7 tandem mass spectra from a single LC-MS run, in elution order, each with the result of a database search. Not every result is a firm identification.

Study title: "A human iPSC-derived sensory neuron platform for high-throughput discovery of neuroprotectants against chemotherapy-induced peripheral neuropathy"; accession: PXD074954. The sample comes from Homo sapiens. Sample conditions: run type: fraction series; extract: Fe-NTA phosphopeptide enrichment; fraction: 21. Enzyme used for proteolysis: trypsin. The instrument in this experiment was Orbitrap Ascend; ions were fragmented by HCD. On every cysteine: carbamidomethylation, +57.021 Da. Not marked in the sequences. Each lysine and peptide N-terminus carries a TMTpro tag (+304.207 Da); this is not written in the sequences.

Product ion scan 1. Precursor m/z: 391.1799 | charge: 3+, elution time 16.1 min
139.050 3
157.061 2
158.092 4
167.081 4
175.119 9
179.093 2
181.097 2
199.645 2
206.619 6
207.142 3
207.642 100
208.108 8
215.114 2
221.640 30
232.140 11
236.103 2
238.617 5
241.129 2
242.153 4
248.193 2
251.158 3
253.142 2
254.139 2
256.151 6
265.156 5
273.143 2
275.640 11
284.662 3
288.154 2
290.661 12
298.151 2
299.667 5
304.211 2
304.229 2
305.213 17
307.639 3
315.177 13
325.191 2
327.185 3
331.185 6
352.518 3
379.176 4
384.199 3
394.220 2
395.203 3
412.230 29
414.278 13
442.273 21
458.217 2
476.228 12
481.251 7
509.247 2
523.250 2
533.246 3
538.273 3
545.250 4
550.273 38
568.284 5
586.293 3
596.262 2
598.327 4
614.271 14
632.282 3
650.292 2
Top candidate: HSS[+79.9663]PM[+15.9949]GR (probable); else HS[+79.9663]SPM[+15.9949]GR (unlikely)
Too few site-determining ions to place the modification firmly.
Formula: C38[13C]7H76N13[15N]2O17PS
Explained intensity: 42%
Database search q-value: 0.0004
Taxon: Homo sapiens
Order not fixed by the main ion series: none
Marked peaks (first sequence):
139.050 3 n/a
157.061 2 n/a
158.092 4 y1-NH3
167.081 4 n/a
175.119 9 y1
179.093 2 n/a
181.097 2 n/a
199.645 2 n/a
206.619 6 y4-CH4SO 2+
207.142 3 n/a
207.642 100 n/a
208.108 8 n/a
215.114 2 y2-NH3
221.640 30 b1 2+
232.140 11 y2
236.103 2 n/a
238.617 5 y4 2+
241.129 2 n/a
242.153 4 n/a
248.193 2 n/a
251.158 3 n/a
253.142 2 n/a
254.139 2 n/a
256.151 6 b2-H2O 2+
265.156 5 b2 2+
273.143 2 n/a
275.640 11 n/a
284.662 3 n/a
288.154 2 n/a
290.661 12 n/a
298.151 2 n/a
299.667 5 b3-H3PO4 2+
304.211 2 n/a
304.229 2 n/a
305.213 17 tag ion
307.639 3 n/a
315.177 13 y3-CH4SO
325.191 2 n/a
327.185 3 n/a
331.185 6 n/a
352.518 3 n/a
379.176 4 y3
384.199 3 n/a
394.220 2 n/a
395.203 3 n/a
412.230 29 y4-CH4SO
414.278 13 a1
442.273 21 b1
458.217 2 y4-H2O
476.228 12 y4
481.251 7 n/a
509.247 2 n/a
523.250 2 n/a
533.246 3 n/a
538.273 3 n/a
545.250 4 y5-H3PO4
550.273 38 n/a
568.284 5 n/a
586.293 3 n/a
596.262 2 n/a
598.327 4 b3-H3PO4
614.271 14 n/a
632.282 3 y6-H3PO4
650.292 2 n/a

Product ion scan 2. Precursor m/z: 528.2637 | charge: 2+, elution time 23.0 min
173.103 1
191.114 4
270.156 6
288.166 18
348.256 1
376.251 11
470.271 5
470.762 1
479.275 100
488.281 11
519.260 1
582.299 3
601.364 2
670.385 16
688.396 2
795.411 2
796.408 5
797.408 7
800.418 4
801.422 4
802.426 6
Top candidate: APSS[+79.9663]PGR (possible); else APS[+79.9663]SPGR (unlikely)
Too few site-determining ions to place the modification firmly.
Marked peaks (first sequence):
173.103 1 n/a
191.114 4 n/a
270.156 6 n/a
288.166 18 n/a
348.256 1 a1
376.251 11 b1
470.271 5 n/a
470.762 1 n/a
479.275 100 parent-H3PO4 2+
488.281 11 n/a
519.260 1 parent-H2O 2+
582.299 3 y6-H3PO4
601.364 2 n/a
670.385 16 n/a
688.396 2 n/a
795.411 2 n/a
796.408 5 n/a
797.408 7 n/a
800.418 4 n/a
801.422 4 n/a
802.426 6 n/a

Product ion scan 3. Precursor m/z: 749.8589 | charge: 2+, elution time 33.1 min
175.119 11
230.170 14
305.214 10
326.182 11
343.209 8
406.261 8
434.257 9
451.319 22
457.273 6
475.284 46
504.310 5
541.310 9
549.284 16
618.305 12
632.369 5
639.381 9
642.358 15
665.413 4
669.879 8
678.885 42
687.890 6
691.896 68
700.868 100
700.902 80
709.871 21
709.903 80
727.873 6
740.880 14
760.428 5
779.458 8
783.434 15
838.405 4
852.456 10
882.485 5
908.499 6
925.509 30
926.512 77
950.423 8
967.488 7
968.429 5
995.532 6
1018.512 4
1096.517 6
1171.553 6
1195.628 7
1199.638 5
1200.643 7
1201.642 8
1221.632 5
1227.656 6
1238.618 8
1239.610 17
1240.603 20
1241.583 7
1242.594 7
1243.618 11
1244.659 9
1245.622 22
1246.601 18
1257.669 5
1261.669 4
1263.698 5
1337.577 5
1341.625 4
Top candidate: EDS[+79.9663]GSGMK (probable)
Formula: C46[13C]14H102N11[15N]4O24PS
Explained intensity: 21%
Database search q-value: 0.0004
Taxon: Homo sapiens
Order not fixed by the main ion series: G4-S5, G6-M7
Marked peaks:
175.119 11 n/a
230.170 14 n/a
305.214 10 tag ion
326.182 11 n/a
343.209 8 n/a
406.261 8 a1
434.257 9 b1
451.319 22 y1
457.273 6 n/a
475.284 46 n/a
504.310 5 n/a
541.310 9 n/a
549.284 16 b2
618.305 12 b3-H3PO4
632.369 5 n/a
639.381 9 y3
642.358 15 n/a
665.413 4 n/a
669.879 8 n/a
678.885 42 n/a
687.890 6 n/a
691.896 68 n/a
700.868 100 parent-H3PO4 2+
700.902 80 n/a
709.871 21 n/a
709.903 80 n/a
727.873 6 n/a
740.880 14 n/a
760.428 5 n/a
779.458 8 n/a
783.434 15 y5
838.405 4 n/a
852.456 10 y6-H3PO4
882.485 5 n/a
908.499 6 n/a
925.509 30 n/a
926.512 77 n/a
950.423 8 n/a
967.488 7 y7-H3PO4
968.429 5 n/a
995.532 6 n/a
1018.512 4 n/a
1096.517 6 n/a
1171.553 6 n/a
1195.628 7 n/a
1199.638 5 n/a
1200.643 7 n/a
1201.642 8 n/a
1221.632 5 n/a
1227.656 6 n/a
1238.618 8 n/a
1239.610 17 n/a
1240.603 20 n/a
1241.583 7 n/a
1242.594 7 n/a
1243.618 11 n/a
1244.659 9 n/a
1245.622 22 n/a
1246.601 18 n/a
1257.669 5 n/a
1261.669 4 n/a
1263.698 5 n/a
1337.577 5 n/a
1341.625 4 n/a

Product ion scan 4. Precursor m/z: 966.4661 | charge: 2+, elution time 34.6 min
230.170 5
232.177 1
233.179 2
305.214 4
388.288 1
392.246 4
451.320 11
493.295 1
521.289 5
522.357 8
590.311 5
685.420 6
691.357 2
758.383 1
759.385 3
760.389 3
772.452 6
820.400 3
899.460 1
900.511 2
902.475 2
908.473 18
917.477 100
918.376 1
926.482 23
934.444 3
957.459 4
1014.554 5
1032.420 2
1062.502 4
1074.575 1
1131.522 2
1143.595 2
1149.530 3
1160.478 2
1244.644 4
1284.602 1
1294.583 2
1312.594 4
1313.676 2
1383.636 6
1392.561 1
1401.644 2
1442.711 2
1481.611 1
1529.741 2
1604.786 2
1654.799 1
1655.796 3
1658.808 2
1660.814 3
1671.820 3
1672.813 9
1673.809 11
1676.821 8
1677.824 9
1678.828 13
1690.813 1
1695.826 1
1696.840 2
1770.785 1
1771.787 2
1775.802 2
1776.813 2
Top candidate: SES[+79.9663]TENQSYAK (confident)
Formula: C66[13C]14H129N16[15N]4O32P
Explained intensity: 58%
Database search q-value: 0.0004
Taxon: Homo sapiens
Order not fixed by the main ion series: none
Marked peaks:
230.170 5 n/a
232.177 1 n/a
233.179 2 n/a
305.214 4 tag ion
388.288 1 n/a
392.246 4 b1
451.320 11 y1
493.295 1 a2
521.289 5 b2
522.357 8 y2
590.311 5 b3-H3PO4
685.420 6 y3
691.357 2 b4-H3PO4
758.383 1 n/a
759.385 3 n/a
760.389 3 n/a
772.452 6 y4
820.400 3 b5-H3PO4
899.460 1 n/a
900.511 2 y5
902.475 2 n/a
908.473 18 n/a
917.477 100 parent-H3PO4 2+
918.376 1 b5
926.482 23 n/a
934.444 3 b6-H3PO4
957.459 4 parent-H2O 2+
1014.554 5 y6
1032.420 2 b6
1062.502 4 b7-H3PO4
1074.575 1 n/a
1131.522 2 n/a
1143.595 2 y7
1149.530 3 b8-H3PO4
1160.478 2 b7
1244.644 4 y8
1284.602 1 n/a
1294.583 2 n/a
1312.594 4 b9-H3PO4
1313.676 2 y9-H3PO4
1383.636 6 b10-H3PO4
1392.561 1 b9-H2O
1401.644 2 n/a
1442.711 2 y10-H3PO4
1481.611 1 b10
1529.741 2 n/a
1604.786 2 n/a
1654.799 1 n/a
1655.796 3 n/a
1658.808 2 n/a
1660.814 3 n/a
1671.820 3 n/a
1672.813 9 n/a
1673.809 11 n/a
1676.821 8 n/a
1677.824 9 n/a
1678.828 13 n/a
1690.813 1 n/a
1695.826 1 n/a
1696.840 2 n/a
1770.785 1 n/a
1771.787 2 n/a
1775.802 2 n/a
1776.813 2 n/a

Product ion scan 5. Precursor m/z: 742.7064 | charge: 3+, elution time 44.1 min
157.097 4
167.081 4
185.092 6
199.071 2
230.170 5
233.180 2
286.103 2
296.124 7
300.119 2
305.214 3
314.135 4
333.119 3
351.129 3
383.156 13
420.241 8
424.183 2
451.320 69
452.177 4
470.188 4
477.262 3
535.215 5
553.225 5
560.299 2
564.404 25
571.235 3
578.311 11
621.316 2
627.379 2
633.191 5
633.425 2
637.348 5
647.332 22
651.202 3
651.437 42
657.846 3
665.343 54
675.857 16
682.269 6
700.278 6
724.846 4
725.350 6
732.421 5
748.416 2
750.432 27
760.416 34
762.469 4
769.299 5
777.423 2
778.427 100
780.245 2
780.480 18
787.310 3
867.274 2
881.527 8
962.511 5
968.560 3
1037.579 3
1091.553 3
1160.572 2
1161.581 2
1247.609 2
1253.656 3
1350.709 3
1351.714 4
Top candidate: DGTSIPSES[+79.9663]STESLK (probable)
Formula: C78[13C]14H155N18[15N]4O38P
Explained intensity: 84%
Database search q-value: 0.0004
Taxon: Homo sapiens
Order not fixed by the main ion series: P6-S7
Marked peaks:
157.097 4 internal-PS-CO
167.081 4 internal-PS-H2O
185.092 6 internal-PS
199.071 2 n/a
230.170 5 n/a
233.180 2 n/a
286.103 2 n/a
296.124 7 internal-PSE-H2O
300.119 2 n/a
305.214 3 tag ion
314.135 4 internal-PSE
333.119 3 n/a
351.129 3 n/a
383.156 13 n/a
420.241 8 b1
424.183 2 n/a
451.320 69 y1
452.177 4 n/a
470.188 4 n/a
477.262 3 b2
535.215 5 n/a
553.225 5 n/a
560.299 2 b3-H2O
564.404 25 y2
571.235 3 n/a
578.311 11 b3
621.316 2 n/a
627.379 2 n/a
633.191 5 n/a
633.425 2 y3-H2O
637.348 5 a4
647.332 22 b4-H2O
651.202 3 n/a
651.437 42 y3
657.846 3 n/a
665.343 54 b4
675.857 16 y10-H3PO4 2+
682.269 6 n/a
700.278 6 n/a
724.846 4 y10 2+
725.350 6 y10 2+ iso1
732.421 5 n/a
748.416 2 n/a
750.432 27 a5
760.416 34 b5-H2O
762.469 4 y4-H2O
769.299 5 n/a
777.423 2 n/a
778.427 100 b5
780.245 2 n/a
780.480 18 y4
787.310 3 n/a
867.274 2 n/a
881.527 8 y5
962.511 5 b7
968.560 3 y6
1037.579 3 y7-H3PO4
1091.553 3 b8
1160.572 2 b9-H3PO4
1161.581 2 b9-H3PO4 iso1
1247.609 2 b10-H3PO4
1253.656 3 y9-H3PO4
1350.709 3 y10-H3PO4
1351.714 4 y10-H3PO4 iso1

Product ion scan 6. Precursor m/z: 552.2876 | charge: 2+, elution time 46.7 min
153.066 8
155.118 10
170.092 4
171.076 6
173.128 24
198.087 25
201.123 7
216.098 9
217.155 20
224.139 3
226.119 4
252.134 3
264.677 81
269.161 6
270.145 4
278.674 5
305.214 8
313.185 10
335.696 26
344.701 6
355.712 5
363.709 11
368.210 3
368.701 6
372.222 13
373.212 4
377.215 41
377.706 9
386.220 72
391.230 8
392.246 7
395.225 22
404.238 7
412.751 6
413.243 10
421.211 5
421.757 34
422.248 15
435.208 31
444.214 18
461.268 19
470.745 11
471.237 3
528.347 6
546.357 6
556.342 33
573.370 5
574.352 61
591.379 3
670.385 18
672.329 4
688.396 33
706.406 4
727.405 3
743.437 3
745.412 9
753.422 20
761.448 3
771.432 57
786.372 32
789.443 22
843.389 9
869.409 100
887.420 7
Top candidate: SS[+79.9663]LNTVV (confident)
Formula: C38[13C]7H80N9[15N]2O18P
Explained intensity: 29%
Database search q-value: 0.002
Taxon: Homo sapiens
Order not fixed by the main ion series: S2-L3
Marked peaks:
153.066 8 n/a
155.118 10 n/a
170.092 4 n/a
171.076 6 n/a
173.128 24 n/a
198.087 25 n/a
201.123 7 n/a
216.098 9 n/a
217.155 20 y2
224.139 3 n/a
226.119 4 n/a
252.134 3 n/a
264.677 81 n/a
269.161 6 n/a
270.145 4 n/a
278.674 5 n/a
305.214 8 tag ion
313.185 10 n/a
335.696 26 n/a
344.701 6 n/a
355.712 5 n/a
363.709 11 n/a
368.210 3 n/a
368.701 6 n/a
372.222 13 n/a
373.212 4 n/a
377.215 41 n/a
377.706 9 n/a
386.220 72 n/a
391.230 8 n/a
392.246 7 b1
395.225 22 n/a
404.238 7 n/a
412.751 6 n/a
413.243 10 n/a
421.211 5 n/a
421.757 34 n/a
422.248 15 n/a
435.208 31 n/a
444.214 18 n/a
461.268 19 b2-H3PO4
470.745 11 n/a
471.237 3 n/a
528.347 6 n/a
546.357 6 n/a
556.342 33 n/a
573.370 5 n/a
574.352 61 b3-H3PO4
591.379 3 n/a
670.385 18 n/a
672.329 4 b3
688.396 33 b4-H3PO4
706.406 4 n/a
727.405 3 n/a
743.437 3 n/a
745.412 9 n/a
753.422 20 n/a
761.448 3 n/a
771.432 57 n/a
786.372 32 b4
789.443 22 b5-H3PO4
843.389 9 n/a
869.409 100 b5-H2O
887.420 7 b5

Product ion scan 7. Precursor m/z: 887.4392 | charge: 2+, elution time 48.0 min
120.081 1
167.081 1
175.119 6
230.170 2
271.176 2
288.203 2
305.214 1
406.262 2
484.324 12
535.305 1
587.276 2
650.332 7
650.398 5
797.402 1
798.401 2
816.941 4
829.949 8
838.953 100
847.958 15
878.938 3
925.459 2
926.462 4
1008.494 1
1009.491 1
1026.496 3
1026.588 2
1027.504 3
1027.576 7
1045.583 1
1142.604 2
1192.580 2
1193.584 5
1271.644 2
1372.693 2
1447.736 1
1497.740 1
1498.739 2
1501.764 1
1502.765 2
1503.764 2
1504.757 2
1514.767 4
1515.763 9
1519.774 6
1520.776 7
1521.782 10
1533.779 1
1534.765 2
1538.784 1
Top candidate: TEDFQTPS[+79.9663]PVLR (confident)
Formula: C69[13C]7H122N17[15N]2O27P
Explained intensity: 18%
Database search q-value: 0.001
Taxon: Homo sapiens
Order not fixed by the main ion series: T6-S8, P9-V10
Marked peaks:
120.081 1 imm(F)
167.081 1 n/a
175.119 6 y1
230.170 2 n/a
271.176 2 y2-NH3
288.203 2 y2
305.214 1 tag ion
406.262 2 b1
484.324 12 y4
535.305 1 b2
587.276 2 n/a
650.332 7 b3
650.398 5 y6-H3PO4
797.402 1 b4
798.401 2 n/a
816.941 4 n/a
829.949 8 n/a
838.953 100 n/a
847.958 15 n/a
878.938 3 n/a
925.459 2 b5
926.462 4 n/a
1008.494 1 b6-H2O
1009.491 1 n/a
1026.496 3 n/a
1026.588 2 n/a
1027.504 3 n/a
1027.576 7 n/a
1045.583 1 n/a
1142.604 2 n/a
1192.580 2 b8-H3PO4
1193.584 5 n/a
1271.644 2 n/a
1372.693 2 n/a
1447.736 1 n/a
1497.740 1 n/a
1498.739 2 n/a
1501.764 1 n/a
1502.765 2 n/a
1503.764 2 n/a
1504.757 2 n/a
1514.767 4 n/a
1515.763 9 n/a
1519.774 6 n/a
1520.776 7 n/a
1521.782 10 n/a
1533.779 1 n/a
1534.765 2 n/a
1538.784 1 n/a